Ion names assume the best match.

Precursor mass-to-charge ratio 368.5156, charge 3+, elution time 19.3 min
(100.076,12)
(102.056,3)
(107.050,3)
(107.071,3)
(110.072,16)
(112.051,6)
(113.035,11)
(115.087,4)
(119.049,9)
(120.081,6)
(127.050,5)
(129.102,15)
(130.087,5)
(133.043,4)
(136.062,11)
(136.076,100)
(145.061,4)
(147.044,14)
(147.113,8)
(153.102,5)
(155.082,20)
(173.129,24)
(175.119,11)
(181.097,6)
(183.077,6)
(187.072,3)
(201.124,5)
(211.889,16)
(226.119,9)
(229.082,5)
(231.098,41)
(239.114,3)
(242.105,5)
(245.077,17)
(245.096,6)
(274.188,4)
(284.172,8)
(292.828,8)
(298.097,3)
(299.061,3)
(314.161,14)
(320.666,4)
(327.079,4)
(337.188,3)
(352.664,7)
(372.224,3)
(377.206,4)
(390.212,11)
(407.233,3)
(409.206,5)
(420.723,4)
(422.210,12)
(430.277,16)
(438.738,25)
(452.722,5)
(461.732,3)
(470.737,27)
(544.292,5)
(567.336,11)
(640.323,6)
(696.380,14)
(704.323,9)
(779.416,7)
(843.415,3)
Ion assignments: 102.056 [imm E], 110.072 [imm H], 136.076 [imm Y], 175.119 [y1], 274.188 [y2], 284.172 [y5^2], 314.161 [y8^3], 390.212 [y7-64^2], 422.210 [y7^2], 430.277 [y4], 438.738 [y8-64^2], 461.732 [y8-18^2], 470.737 [y8^2], 567.336 [y5], 696.380 [y6], 779.416 [y7-64], 843.415 [y7]
Candidate: YPM[Oxidation]EHGVVR (very high)
Elemental formula: C48H74N14O14S
Monoisotopic mass: 1102.5230 Da
Precursor error: +1.8 ppm
Cleavages seen: 7 of 8
From protein: Beta-centractin (Actr1b, Q8R5C5)
Protein positions: 73-81
Taxon: Mus musculus

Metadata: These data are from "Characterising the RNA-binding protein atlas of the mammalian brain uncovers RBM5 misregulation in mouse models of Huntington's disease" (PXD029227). The analysed material came from Mus musculus. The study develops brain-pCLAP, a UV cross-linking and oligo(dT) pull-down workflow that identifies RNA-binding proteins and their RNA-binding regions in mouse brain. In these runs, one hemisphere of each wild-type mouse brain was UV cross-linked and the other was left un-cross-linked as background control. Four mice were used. Sample conditions: material: brain hemisphere dissociated cells; genotype: wild type (R6/2 littermate); treatment: not cross-linked; extract: oligo(dT) pull-down of RNA-bound peptides; method: Q Exactive HF, C18 nanoLC, DDA. Proteins were subjected to digestion with trypsin. The method of fragmentation was HCD.